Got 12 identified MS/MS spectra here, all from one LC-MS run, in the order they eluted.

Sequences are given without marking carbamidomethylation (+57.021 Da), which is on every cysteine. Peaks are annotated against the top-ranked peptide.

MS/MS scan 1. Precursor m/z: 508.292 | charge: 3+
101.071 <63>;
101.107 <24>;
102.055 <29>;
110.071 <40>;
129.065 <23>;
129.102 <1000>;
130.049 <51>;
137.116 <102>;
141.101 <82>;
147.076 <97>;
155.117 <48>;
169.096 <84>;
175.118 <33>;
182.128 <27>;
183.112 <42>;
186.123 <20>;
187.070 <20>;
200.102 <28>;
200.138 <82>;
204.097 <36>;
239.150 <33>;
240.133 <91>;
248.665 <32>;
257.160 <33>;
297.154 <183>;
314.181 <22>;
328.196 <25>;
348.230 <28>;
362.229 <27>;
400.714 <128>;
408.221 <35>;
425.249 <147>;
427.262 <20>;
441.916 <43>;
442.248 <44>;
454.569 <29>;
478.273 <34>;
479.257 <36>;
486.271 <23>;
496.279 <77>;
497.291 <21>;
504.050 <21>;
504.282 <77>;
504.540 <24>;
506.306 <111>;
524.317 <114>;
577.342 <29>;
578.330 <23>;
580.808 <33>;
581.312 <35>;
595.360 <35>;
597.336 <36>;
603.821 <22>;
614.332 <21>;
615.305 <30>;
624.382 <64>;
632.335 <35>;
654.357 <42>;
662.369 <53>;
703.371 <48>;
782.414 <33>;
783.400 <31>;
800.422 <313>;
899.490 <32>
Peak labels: imm. Q at 101.071 | a1 at 101.107 | y1-H2O at 129.065 | y1-NH3 at 130.049 | y1 at 147.076 | b2-H2O at 182.128 | b2-NH3 at 183.112 | y2-NH3 at 187.070 | b2 at 200.138 | y2 at 204.097 | b5-NH3(2+) at 240.133 | int PAQ at 297.154 | int AQK at 328.196 | b7(2+) at 362.229 | y8(2+) at 400.714 | int PAQK at 425.249 | int AQKV at 427.262 | y13(3+) at 441.916 | y13(3+) 13C at 442.248 | b5-H2O at 478.273 | b5-NH3 at 479.257 | int PAQKV at 524.317 | y11(2+) at 578.330 | int PAQKAT at 597.336 | y6-NH3 at 615.305 | b6 at 624.382 | y6 at 632.335 | y13(2+) at 662.369 | y7 at 703.371 | y8-H2O at 782.414 | y8-NH3 at 783.400 | y8 at 800.422 | y9 at 899.490
Peptide matches:
1. KAPAQKVPAQKATGQ (99%)
Protein: Large ribosomal subunit protein eL14 (RPL14, P50914); Taxon: Homo sapiens

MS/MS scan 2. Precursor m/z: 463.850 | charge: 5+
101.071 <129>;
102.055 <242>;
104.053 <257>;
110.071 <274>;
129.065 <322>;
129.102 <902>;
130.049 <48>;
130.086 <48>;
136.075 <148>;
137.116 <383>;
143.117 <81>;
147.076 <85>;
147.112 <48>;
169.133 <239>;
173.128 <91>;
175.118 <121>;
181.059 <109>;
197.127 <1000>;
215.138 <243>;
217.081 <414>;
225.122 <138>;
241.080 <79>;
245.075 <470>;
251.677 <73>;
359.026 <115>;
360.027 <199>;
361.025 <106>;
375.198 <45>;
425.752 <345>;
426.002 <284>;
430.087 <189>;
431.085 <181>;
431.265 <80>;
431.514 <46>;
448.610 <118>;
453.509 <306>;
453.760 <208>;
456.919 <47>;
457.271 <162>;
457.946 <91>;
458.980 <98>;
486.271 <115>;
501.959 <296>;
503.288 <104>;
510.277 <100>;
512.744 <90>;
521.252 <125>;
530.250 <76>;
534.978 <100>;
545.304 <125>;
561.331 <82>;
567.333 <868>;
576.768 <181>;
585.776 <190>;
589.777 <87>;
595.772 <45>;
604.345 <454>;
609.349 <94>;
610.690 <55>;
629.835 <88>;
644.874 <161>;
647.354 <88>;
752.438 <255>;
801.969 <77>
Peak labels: imm. Q at 101.071 | a1 at 102.055 | y1 at 175.118 | a2 at 215.138 | b2-H2O at 225.122 | y4(2+) at 251.677 | int EKKA at 457.271 | y13(3+) at 501.959 | y14(3+) at 534.978 | y9(2+) at 545.304 | y15(3+) at 567.333 | y10(2+) at 609.349 | y11(2+) at 644.874 | y13(2+) at 752.438 | y14(2+) at 801.969
Peptide matches:
1. EIDEEPVSKAKQSRSEKKAR (90%)
Protein: Nascent polypeptide-associated complex subunit alpha (NACA, Q13765); Taxon: Homo sapiens

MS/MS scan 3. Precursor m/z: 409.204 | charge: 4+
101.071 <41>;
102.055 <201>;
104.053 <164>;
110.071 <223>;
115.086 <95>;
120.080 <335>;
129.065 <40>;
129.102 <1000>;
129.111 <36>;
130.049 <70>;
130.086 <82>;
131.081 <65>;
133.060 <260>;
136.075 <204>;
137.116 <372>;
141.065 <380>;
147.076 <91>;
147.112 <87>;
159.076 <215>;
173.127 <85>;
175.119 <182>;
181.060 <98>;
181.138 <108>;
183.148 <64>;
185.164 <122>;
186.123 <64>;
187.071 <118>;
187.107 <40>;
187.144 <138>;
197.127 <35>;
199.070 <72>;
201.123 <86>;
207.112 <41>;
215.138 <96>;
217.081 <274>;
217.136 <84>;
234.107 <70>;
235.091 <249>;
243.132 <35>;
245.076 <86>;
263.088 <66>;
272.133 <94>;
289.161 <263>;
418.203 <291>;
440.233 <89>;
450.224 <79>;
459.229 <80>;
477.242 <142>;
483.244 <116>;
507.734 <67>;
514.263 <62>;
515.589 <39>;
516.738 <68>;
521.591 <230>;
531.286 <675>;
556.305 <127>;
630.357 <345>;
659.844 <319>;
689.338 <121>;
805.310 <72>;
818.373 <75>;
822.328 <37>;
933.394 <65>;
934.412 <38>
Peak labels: imm. E at 102.055 | imm. M at 104.053 | imm. R at 129.111 | a2 at 159.076 | y1 at 175.119 | b2 at 187.071 | y2-NH3 at 272.133 | y2 at 289.161 | y3 at 418.203 | y11(3+) at 440.233 | y12(3+) at 483.244 | y4-NH3 at 514.263 | y13(3+) at 521.591 | y4 at 531.286 | y5 at 630.357 | y11(2+) at 659.844
Peptide matches:
1. ADESERGMKVIENR (99%)

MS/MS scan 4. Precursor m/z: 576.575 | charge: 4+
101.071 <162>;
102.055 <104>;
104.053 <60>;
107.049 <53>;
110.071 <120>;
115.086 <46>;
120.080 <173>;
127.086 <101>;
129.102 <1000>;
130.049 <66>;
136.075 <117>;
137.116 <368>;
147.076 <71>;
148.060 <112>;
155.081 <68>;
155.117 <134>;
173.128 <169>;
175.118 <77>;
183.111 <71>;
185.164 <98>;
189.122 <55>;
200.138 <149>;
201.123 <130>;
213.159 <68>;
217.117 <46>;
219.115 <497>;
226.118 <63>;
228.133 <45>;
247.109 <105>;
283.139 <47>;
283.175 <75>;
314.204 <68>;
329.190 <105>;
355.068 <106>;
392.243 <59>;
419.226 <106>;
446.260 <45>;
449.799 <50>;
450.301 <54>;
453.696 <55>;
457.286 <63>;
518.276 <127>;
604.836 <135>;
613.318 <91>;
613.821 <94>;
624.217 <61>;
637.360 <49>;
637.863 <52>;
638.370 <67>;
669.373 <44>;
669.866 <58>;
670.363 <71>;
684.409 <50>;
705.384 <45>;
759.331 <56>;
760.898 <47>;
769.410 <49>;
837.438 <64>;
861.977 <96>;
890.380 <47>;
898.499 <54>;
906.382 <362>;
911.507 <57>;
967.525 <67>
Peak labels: imm. Q at 101.071 | imm. E at 102.055 | b3-H2O(2+) at 120.080 | y1 at 175.118 | b2-NH3 at 183.111 | b2 at 200.138 | y3 at 329.190 | y7(2+) at 392.243 | y13(3+) at 446.260 | y4 at 457.286 | y12(2+) at 604.836 | y6 at 684.409 | b16(2+) at 760.898 | y17(2+) at 861.977 | y8 at 898.499 | y18(2+) at 911.507 | b10 at 967.525
Peptide matches:
1. AKGPQVSGELKGPGVDVNLKGPR (99%)
Protein: Neuroblast differentiation-associated protein AHNAK (AHNAK, Q09666); Taxon: Homo sapiens

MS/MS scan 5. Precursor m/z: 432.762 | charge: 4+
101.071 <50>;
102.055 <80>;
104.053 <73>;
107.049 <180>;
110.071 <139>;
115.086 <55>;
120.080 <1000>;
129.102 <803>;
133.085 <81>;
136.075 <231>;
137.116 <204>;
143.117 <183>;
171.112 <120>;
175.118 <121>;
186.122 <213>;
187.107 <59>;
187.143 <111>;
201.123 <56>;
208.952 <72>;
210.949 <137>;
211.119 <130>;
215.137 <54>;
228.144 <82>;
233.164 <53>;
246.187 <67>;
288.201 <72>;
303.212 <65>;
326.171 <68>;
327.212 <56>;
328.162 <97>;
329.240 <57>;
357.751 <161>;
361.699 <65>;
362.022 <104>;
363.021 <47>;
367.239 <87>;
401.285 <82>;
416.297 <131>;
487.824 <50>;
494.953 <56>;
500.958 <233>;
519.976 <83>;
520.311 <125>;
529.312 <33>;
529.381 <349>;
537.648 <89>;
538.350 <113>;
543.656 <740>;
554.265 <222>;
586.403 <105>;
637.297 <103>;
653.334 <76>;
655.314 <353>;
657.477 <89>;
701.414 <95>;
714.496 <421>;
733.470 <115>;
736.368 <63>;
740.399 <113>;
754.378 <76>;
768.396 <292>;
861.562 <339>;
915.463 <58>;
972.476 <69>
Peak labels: imm. F at 120.080 | y1-H2O at 129.102 | a2 at 143.117 | b2 at 171.112 | int GK at 186.122 | int TI-CO at 187.143 | int TI at 215.137 | int AR at 228.144 | y2 at 303.212 | b3 at 327.212 | y5(2+) at 329.240 | y6(2+) at 357.751 | y3 at 416.297 | y8(2+) at 487.824 | y14(3+) at 519.976 | y14(3+) 13C at 520.311 | y4 at 529.381 | y9(2+) at 538.350 | y15(3+) at 543.656 | b7 at 653.334 | y5 at 657.477 | y13(2+) at 701.414 | y6 at 714.496 | b8-H2O at 736.368 | b8 at 754.378 | y7 at 861.562
Peptide matches:
1. VARPGGDTIFGKIIRK (99%)
Protein: Adenosine 5'-monophosphoramidase HINT1 (HINT1, P49773); Taxon: Homo sapiens

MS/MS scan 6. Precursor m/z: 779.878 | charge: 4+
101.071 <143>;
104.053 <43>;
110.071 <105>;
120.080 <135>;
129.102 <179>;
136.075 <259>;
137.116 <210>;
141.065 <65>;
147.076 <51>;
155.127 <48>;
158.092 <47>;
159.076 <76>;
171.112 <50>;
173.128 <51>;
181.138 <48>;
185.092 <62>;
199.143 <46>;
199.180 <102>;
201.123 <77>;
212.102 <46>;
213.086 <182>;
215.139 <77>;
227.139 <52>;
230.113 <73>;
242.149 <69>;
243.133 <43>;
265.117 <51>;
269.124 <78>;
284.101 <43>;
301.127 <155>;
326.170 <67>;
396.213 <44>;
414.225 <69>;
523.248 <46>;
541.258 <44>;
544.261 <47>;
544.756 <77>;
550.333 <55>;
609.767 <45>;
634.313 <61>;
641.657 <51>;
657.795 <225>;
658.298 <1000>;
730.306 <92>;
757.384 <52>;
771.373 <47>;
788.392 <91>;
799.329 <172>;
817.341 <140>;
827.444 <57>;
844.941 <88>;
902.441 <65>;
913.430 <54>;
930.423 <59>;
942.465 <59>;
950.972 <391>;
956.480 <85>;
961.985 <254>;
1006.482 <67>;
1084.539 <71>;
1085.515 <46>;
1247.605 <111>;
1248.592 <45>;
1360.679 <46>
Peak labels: imm. Q at 101.071 | imm. M at 104.053 | imm. H at 110.071 | y1-H2O at 129.102 | imm. Y at 136.075 | b2 at 301.127 | b11(2+) at 544.756 | y16(3+) at 634.313 | b7 at 730.306 | b15(2+) at 771.373 | y13(2+) at 788.392 | b8-H2O at 799.329 | b8 at 817.341 | y14(2+) at 844.941 | y15(2+) at 902.441 | b9 at 930.423 | y16-NH3(2+) at 942.465 | y16(2+) at 950.972 | y17-NH3(2+) at 1006.482 | y19-NH3(2+) at 1085.515 | y9 at 1247.605 | y10 at 1360.679
Peptide matches:
1. YHGDSVASLGTQPDLGSALYQENYKQM(ox)K (90%)
Protein: Methylcrotonoyl-CoA carboxylase beta chain, mitochondrial (MCCC2, Q9HCC0); Taxon: Homo sapiens

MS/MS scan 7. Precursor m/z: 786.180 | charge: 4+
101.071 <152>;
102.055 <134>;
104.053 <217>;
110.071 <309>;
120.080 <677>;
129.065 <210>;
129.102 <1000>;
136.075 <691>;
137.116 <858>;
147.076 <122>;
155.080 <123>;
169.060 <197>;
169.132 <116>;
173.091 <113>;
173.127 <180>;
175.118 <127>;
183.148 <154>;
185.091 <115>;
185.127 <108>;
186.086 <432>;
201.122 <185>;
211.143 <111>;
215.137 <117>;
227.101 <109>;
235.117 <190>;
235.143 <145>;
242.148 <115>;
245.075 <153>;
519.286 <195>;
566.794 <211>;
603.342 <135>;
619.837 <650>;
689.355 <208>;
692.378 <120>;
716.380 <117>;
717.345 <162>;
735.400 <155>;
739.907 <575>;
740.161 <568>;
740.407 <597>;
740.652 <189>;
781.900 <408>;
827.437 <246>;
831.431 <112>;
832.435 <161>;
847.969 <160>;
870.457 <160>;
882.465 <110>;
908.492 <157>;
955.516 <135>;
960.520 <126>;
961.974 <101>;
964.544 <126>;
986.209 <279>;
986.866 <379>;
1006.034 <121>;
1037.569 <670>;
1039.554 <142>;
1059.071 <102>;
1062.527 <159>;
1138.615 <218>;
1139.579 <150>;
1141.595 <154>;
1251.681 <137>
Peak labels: imm. Q at 101.071 | imm. E at 102.055 | imm. H at 110.071 | b2-NH3 at 169.060 | y1 at 175.118 | b2 at 186.086 | y9(2+) at 519.286 | b10(2+) at 566.794 | y5 at 603.342 | y26(4+) at 739.907 | y26(4+) 13C at 740.161 | y6 at 740.407 | b14(2+) at 781.900 | y7 at 827.437 | b15(2+) at 831.431 | y15(2+) at 847.969 | y26(3+) at 986.209 | y9 at 1037.569 | y10 at 1138.615
Peptide matches:
1. GQPHLSRQDLTTLDVTKLTPLSHEVISR (90%)

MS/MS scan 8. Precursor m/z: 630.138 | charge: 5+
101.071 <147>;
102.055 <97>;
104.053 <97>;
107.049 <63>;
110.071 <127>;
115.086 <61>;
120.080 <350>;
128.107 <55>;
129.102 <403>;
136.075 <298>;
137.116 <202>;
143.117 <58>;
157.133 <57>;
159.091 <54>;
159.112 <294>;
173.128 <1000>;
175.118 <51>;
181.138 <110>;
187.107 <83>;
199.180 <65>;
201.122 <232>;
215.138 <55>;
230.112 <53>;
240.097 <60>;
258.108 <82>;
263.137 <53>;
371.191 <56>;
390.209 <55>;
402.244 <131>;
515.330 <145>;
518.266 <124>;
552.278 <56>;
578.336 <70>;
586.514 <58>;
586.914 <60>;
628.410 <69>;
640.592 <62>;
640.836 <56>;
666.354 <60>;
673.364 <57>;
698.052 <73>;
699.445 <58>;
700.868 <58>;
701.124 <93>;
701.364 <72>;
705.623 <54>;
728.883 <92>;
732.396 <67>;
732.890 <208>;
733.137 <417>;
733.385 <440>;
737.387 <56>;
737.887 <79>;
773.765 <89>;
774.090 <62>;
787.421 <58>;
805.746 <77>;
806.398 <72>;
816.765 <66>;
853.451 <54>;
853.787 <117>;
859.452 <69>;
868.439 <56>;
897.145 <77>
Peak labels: imm. Q at 101.071 | imm. E at 102.055 | imm. Y at 136.075 | a2 at 173.128 | b2 at 201.122 | int IQE at 371.191 | y4 at 402.244 | y5 at 515.330 | y15(3+) at 578.336 | y6 at 628.410 | y7 at 699.445 | y20(3+) at 773.765 | precursor(4+) at 787.421 | y21(3+) at 816.765 | y22(3+) at 859.452 | y23(3+) at 897.145
Peptide matches:
1. SIQEIQELDKDDESLRKYKEALLGRVA (90%)
Protein: Rho GDP-dissociation inhibitor 1 (ARHGDIA, P52565); Taxon: Homo sapiens

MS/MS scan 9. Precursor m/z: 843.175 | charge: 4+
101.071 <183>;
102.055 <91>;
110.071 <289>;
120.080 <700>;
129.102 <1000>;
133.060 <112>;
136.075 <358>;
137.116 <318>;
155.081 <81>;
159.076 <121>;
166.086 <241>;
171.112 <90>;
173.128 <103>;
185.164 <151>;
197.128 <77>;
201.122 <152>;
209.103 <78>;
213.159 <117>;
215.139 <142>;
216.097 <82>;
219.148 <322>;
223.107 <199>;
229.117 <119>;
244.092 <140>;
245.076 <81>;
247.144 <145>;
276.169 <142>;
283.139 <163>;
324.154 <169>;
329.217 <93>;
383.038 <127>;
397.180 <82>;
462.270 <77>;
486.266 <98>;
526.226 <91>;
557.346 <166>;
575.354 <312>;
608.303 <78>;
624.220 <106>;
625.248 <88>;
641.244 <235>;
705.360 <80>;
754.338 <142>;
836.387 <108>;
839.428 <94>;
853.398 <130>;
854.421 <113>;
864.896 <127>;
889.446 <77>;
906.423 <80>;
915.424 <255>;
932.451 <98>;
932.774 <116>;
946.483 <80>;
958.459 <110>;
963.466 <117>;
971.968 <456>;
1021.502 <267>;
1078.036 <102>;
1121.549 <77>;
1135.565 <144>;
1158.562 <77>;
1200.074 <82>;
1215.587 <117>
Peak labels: imm. Q at 101.071 | imm. E at 102.055 | imm. F at 120.080 | imm. Y at 136.075 | int PG at 155.081 | int TG at 159.076 | y1 at 166.086 | int SL-CO at 173.128 | int LV-CO at 185.164 | int LT-H2O at 197.128 | int SL at 201.122 | int LV at 213.159 | int LT at 215.139 | int NE-CO at 216.097 | a2 at 219.148 | y2 at 223.107 | int DL at 229.117 | int NE at 244.092 | int ED at 245.076 | b2 at 247.144 | int FK at 276.169 | int PGQ at 283.139 | y3 at 324.154 | int KSL at 329.217 | int PGQN at 397.180 | b4 at 462.270 | b9(2+) at 486.266 | int PGQNE at 526.226 | b5-H2O at 557.346 | b5 at 575.354 | b11(2+) at 608.303 | b13-H2O(2+) at 705.360 | y14(2+) at 836.387 | y15(2+) at 864.896 | y8-H2O at 906.423 | y16(2+) at 915.424 | y25(3+) at 932.451 | y17-NH3(2+) at 963.466 | y17(2+) at 971.968 | y18(2+) at 1021.502 | y19(2+) at 1078.036 | y20(2+) at 1135.565 | y21(2+) at 1200.074 | b11 at 1215.587
Peptide matches:
1. VFKSLPGQNEDLVLTGYQVDKNKDDELTGF (90%)
Protein: Cystatin-A (CSTA, P01040); Taxon: Homo sapiens

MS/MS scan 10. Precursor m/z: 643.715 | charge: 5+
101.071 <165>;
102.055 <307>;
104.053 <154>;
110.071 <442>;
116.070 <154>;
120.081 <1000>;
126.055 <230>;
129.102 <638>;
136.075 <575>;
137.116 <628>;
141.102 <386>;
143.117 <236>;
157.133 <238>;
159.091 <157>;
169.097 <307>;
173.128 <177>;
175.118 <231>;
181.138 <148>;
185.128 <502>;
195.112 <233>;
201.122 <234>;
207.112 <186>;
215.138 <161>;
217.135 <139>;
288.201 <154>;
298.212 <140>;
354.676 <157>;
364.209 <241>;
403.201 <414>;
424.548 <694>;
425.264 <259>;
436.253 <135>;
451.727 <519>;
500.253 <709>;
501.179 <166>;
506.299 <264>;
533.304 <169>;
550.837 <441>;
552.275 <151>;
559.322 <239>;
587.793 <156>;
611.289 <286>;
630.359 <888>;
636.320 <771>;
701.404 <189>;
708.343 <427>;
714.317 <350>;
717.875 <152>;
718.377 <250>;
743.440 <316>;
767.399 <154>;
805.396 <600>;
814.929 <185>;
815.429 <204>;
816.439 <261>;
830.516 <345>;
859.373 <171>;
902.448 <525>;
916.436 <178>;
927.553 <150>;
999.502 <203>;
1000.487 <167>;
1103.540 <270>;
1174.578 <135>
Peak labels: imm. E at 102.055 | imm. H at 110.071 | imm. F at 120.081 | imm. Y at 136.075 | y1 at 175.118 | y2 at 288.201 | y11(3+) at 424.548 | y3 at 425.264 | y9(2+) at 552.275 | y10(2+) at 587.793 | y11(2+) at 636.320 | y5 at 701.404 | b6 at 714.317 | y6 at 816.439 | b16(2+) at 859.373 | y9 at 1103.540 | y10 at 1174.578
Peptide matches:
1. NLHSFDPFADASKGDDLLPAGTEDYIHIR (90%)
Protein: Eukaryotic translation initiation factor 1 (EIF1, P41567); Taxon: Homo sapiens

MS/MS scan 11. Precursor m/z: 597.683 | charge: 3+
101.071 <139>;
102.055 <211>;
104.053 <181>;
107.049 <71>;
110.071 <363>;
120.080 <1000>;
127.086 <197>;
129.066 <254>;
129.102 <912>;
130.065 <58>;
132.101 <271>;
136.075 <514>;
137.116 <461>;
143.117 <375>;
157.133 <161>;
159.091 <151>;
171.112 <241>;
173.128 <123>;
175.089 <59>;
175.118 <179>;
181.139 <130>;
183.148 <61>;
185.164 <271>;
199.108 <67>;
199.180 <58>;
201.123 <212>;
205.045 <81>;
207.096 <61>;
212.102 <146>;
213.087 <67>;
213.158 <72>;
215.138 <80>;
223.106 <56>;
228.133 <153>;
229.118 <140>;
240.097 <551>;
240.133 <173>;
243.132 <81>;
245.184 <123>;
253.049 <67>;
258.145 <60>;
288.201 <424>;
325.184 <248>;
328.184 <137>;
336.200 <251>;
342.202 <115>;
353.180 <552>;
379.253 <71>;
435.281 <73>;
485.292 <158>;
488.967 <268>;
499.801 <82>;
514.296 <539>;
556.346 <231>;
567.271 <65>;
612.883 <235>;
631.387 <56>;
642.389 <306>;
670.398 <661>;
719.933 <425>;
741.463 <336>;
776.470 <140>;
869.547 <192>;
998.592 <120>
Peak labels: imm. Q at 101.071 | imm. E at 102.055 | y1 at 175.118 | a2 at 212.102 | b2 at 240.097 | y2 at 288.201 | a3 at 325.184 | int LVD at 328.184 | int DII at 342.202 | b3 at 353.180 | y7(2+) at 435.281 | y8(2+) at 499.801 | y4 at 514.296 | y9(2+) at 556.346 | b5 at 567.271 | y10(2+) at 612.883 | y5 at 642.389 | y11(2+) at 670.398 | y12(2+) at 719.933 | y6 at 741.463 | y13(2+) at 776.470 | y7 at 869.547 | y8 at 998.592
Peptide matches:
1. (pyro)-QQLVDIIEKVKPEIR (99%)
Protein: Proteasome activator complex subunit 3 (PSME3, P61289); Taxon: Homo sapiens

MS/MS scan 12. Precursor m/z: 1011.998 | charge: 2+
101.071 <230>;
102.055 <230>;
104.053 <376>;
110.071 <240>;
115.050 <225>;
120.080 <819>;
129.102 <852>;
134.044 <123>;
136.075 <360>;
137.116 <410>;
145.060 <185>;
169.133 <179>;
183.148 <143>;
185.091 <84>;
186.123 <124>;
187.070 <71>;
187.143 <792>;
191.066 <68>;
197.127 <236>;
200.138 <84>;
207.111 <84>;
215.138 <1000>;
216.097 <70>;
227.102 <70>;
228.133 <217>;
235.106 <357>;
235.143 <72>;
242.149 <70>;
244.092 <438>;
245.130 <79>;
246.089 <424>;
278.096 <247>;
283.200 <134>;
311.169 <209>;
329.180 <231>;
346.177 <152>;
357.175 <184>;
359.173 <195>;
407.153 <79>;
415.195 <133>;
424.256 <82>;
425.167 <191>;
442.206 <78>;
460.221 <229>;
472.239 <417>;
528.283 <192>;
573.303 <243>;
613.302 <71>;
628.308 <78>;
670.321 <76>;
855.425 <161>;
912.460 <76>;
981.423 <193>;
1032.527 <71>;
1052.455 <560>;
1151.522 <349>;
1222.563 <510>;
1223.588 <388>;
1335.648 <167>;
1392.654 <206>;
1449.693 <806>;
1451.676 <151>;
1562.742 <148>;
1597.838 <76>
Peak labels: imm. M at 104.053 | int GG at 115.050 | imm. F at 120.080 | y1 at 134.044 | int SG at 145.060 | a2 at 187.143 | y2 at 191.066 | b2-H2O at 197.127 | int NL-CO at 200.138 | int FS-CO at 207.111 | b2 at 215.138 | int NL at 228.133 | int FS at 235.106 | int GLA at 242.149 | int LM at 245.130 | int MN at 246.089 | y3 at 278.096 | b3 at 346.177 | int LMN at 359.173 | y4-H2O at 407.153 | y4 at 425.167 | b4-H2O at 442.206 | b4 at 460.221 | b5 at 573.303 | b6-NH3 at 613.302 | b7-NH3 at 670.321 | y9 at 981.423 | y10 at 1052.455 | y11 at 1151.522 | y12 at 1222.563 | y13 at 1335.648 | y14 at 1392.654 | y15 at 1449.693 | b16 at 1597.838
Peptide matches:
1. TLMNLGGLAVARDDGLFSGD picked at isotope +1 (90%)
Protein: Transgelin-2 (TAGLN2, P37802); Taxon: Homo sapiens

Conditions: The material is from Homo sapiens. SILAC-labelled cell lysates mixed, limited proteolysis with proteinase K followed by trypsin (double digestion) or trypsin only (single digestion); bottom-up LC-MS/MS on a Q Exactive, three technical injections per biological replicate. Sample conditions: material: cell lysate; method: SILAC, Q Exactive; silac pair: MCF-10A vs MCF-7. MS2 fragmentation method: HCD.